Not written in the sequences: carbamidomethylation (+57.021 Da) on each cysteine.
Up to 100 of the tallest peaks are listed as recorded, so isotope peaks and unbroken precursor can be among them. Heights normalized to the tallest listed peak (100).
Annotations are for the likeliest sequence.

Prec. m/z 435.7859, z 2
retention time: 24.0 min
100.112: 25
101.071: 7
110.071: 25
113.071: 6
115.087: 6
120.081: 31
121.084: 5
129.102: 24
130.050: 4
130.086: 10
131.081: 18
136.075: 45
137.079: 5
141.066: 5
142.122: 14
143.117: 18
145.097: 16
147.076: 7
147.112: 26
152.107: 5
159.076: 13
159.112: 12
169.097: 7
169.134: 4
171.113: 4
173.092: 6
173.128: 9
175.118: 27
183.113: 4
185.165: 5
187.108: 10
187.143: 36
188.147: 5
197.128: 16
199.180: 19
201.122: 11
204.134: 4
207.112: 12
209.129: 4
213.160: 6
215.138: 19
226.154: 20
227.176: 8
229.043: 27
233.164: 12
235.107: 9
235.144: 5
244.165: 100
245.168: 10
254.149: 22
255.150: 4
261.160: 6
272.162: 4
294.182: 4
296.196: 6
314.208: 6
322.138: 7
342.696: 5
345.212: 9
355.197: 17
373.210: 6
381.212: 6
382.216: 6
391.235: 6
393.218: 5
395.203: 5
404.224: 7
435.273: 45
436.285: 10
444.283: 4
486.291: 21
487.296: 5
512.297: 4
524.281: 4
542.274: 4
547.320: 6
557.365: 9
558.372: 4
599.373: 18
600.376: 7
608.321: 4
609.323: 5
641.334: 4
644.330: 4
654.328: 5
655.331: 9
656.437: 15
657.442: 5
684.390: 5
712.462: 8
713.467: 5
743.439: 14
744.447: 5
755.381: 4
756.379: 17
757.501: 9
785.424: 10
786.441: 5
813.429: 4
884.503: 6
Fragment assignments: y(1)-H2O (129.102), y(1)-NH3 (130.086), y(1) (147.112), a(2) (187.143), a(2) iso1 (188.147), b(2)-H2O (197.128), b(2) (215.138), y(2)-H2O (226.154), y(2) (244.165), y(2) iso1 (245.168), b(3)-H2O (296.196), b(3) (314.208), y(3) (345.212), y(4) (444.283), y(5) (557.365), y(5) iso1 (558.372), y(6) (656.437), y(6) iso1 (657.442)
Shortlist:
#1 ITVLVTPK 99%
Elemental formula: C41H75N9O11
Theoretical neutral mass: 869.5586 Da
Matched intensity: 28%
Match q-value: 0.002
Order taken from the database: I1-T2
Probably mixed in: VSAYVTHGVFPK (3+, m/z 435.57): b(2) (187.108), y(3) (391.235), y(5) (547.320), y(7) (785.424), y(8) (884.503)

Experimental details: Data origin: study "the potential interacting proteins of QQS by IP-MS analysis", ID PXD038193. Origin (species): Arabidopsis thaliana. Sample conditions: material: anthers; time: flower stage 12-15; genotype: wild type; extract: anti-FLAG immunoprecipitation. Proteolytic enzyme: trypsin. How were the spectra acquired? On LTQ, using HCD.